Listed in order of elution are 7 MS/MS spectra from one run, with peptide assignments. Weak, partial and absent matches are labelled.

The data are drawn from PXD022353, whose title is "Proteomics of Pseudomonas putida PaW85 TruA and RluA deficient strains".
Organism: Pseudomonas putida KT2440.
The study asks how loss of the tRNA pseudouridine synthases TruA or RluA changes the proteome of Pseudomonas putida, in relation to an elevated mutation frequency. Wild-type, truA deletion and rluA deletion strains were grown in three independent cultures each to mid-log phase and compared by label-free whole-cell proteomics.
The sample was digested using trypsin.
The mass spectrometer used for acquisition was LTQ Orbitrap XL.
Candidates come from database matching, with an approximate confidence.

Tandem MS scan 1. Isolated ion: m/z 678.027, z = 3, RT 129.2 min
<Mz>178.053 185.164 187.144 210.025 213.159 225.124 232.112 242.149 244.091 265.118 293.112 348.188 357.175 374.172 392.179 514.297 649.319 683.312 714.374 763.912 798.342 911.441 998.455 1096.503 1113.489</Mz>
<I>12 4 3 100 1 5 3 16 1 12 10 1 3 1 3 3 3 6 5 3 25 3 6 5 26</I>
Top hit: EYVIVLQDGTVDGKPVKGN at M+1 (confidence 90%)
PTMs: none
Share of listed intensity explained: 15%
Bonds covered: 5 of 18
Taxon: Pseudomonas putida
What each peak is: 265.118 -> a2, 293.112 -> b2, 374.172 -> b3-H2O, 392.179 -> b3, 514.297 -> y5, 649.319 -> y13-NH3^2, 714.374 -> y14^2, 763.912 -> y15^2

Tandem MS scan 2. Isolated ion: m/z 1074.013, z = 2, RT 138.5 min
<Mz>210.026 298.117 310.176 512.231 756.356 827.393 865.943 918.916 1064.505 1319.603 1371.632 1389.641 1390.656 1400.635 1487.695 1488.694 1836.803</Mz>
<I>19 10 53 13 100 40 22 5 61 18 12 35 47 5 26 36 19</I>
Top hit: EWQTLSGEHHLAPFSDYK at M+2 (confidence 80%); alternatively EWQ[Deamidated]TLSGEHHLAPFSDYK at M+1 (confidence 10%)
The extra dalton could be deamidation or an isotope peak.
Taxon: Pseudomonas putida
What each peak is, taking the likeliest candidate: 298.117 -> b2-H2O, 310.176 -> y2, 512.231 -> y4, 756.356 -> y6, 827.393 -> y7, 1064.505 -> precursor-NH3^2, 1371.632 -> b12-H2O, 1389.641 -> b12, 1390.656 -> b12 iso1, 1400.635 -> y12, 1487.695 -> y13, 1488.694 -> y13 iso1

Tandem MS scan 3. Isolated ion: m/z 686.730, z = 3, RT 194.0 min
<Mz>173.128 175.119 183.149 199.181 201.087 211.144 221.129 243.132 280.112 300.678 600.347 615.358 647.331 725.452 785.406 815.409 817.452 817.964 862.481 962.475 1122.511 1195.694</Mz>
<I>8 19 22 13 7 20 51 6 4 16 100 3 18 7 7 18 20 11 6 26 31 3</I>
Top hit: LKVEAAIIELDYVPSAVAR at M+1 (confidence 40%); alternatively LKVEAAILELDYVPSAVAR at M+1 (confidence 15%)
The I/L forms fit the peaks equally well.
What each peak is, taking the likeliest candidate: 175.119 -> y1, 300.678 -> y6^2, 600.347 -> y6, 725.452 -> b7, 862.481 -> y8, 1195.694 -> b11

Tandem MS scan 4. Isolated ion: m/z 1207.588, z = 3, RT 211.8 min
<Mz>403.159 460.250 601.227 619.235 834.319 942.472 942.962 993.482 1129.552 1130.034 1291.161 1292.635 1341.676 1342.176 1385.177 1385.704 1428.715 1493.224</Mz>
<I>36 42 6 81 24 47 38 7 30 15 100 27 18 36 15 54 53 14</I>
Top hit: QYQDTQSSTPLLC[Carbamidomethyl]LTPTRYDISC[Carbamidomethyl]QSVYGPLK at M+1 (confidence 55%)
What each peak is: 403.159 -> b3-NH3, 619.235 -> b5-NH3, 834.319 -> b7-NH3, 942.472 -> y16^2, 1129.552 -> y19^2, 1291.161 -> y22^2, 1341.676 -> y23^2, 1342.176 -> y23^2 iso1, 1428.715 -> y25^2

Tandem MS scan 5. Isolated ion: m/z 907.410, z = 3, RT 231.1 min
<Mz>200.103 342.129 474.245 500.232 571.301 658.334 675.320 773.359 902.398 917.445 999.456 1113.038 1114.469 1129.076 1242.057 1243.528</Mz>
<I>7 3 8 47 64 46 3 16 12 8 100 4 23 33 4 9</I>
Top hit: AQGNWELWTAFTAEDPEDSPPMAR at M+1 (confidence 90%)
PTMs: none
Share of listed intensity explained: 87%
Bonds covered: 9 of 23
Taxon: Pseudomonas putida
What each peak is: 200.103 -> b2, 342.129 -> EDP internal, 474.245 -> y4, 500.232 -> y9^2, 571.301 -> y5, 658.334 -> y6, 773.359 -> y7, 902.398 -> y8, 999.456 -> y9, 1114.469 -> y10, 1243.528 -> y11

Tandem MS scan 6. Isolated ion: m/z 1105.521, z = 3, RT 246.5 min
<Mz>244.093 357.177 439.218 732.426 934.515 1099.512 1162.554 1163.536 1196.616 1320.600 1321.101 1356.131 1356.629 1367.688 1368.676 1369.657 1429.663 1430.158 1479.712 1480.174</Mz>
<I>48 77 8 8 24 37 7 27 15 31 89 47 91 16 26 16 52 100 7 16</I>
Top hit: QDIVFAGGGEEEHWSQSFLFDAMGALSTKR at M+1 (confidence 70%); alternatively QDIVFAGGGEEEHWSQ[Deamidated]SFLFDAMGALSTKR (confidence 15%)
The extra dalton could be deamidation or an isotope peak.
Taxon: Pseudomonas putida
What each peak is, taking the likeliest candidate: 244.093 -> b2, 357.177 -> b3, 439.218 -> b4-NH3, 934.515 -> y9, 1099.512 -> precursor-NH3^3, 1196.616 -> y11, 1320.600 -> y24^2, 1321.101 -> y24^2 iso1, 1356.131 -> y25^2, 1356.629 -> y25^2 iso1, 1429.663 -> y26^2, 1430.158 -> y26^2 iso1

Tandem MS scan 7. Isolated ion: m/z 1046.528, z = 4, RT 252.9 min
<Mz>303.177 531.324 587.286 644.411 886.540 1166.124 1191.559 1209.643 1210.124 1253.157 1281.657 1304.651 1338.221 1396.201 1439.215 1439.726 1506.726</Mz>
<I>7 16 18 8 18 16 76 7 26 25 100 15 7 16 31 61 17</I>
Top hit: TLTRLDSDMSALSDLGSSTQQLWC[Carbamidomethyl]GKDTNIELLTAALR at M+2 (confidence 85%)
PTMs: carbamidomethylation on C24
Share of listed intensity explained: 89%
Bonds covered: 10 of 37
Taxon: Pseudomonas putida
What each peak is: 531.324 -> y5, 587.286 -> b11-H2O^2, 644.411 -> y6, 886.540 -> y8, 1166.124 -> y20^2, 1191.559 -> b11, 1209.643 -> y21^2, 1253.157 -> y22^2, 1281.657 -> y23^2, 1304.651 -> b12, 1338.221 -> y24^2, 1439.215 -> y26^2, 1439.726 -> y26^2 iso1, 1506.726 -> b14